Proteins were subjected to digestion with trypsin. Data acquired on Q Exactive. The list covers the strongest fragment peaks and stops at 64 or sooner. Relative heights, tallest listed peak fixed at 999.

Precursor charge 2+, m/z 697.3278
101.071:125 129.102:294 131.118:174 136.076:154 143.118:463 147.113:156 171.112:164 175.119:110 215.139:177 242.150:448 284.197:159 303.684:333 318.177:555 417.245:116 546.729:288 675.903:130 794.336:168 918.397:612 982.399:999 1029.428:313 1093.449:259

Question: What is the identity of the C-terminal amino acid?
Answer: It is lysine (K).

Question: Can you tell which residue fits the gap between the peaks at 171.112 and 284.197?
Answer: The peaks are 113.085 apart, matching leucine or isoleucine (L/I) with residue mass 113.084.

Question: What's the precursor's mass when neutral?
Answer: 1392.641 Da, the result of (m/z minus 1.00728) times 2.

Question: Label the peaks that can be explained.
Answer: [(147.113, "y1"), (318.177, "y4"), (417.245, "y5"), (794.336, "y8"), (982.399, "y10"), (171.112, "b2"), (284.197, "b3"), (129.102, "y1-H2O"), (918.397, "y10-CH4SO"), (546.729, "y11-H2O(2+)"), (143.118, "a2"), (242.150, "internal IQ"), (101.071, "imm. Q")]

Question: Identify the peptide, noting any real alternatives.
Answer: GIIQGMDDM[+15.9949]VGGGK, probability 95%; GIIQGM[+15.9949]DDMVGGGK, probability 5%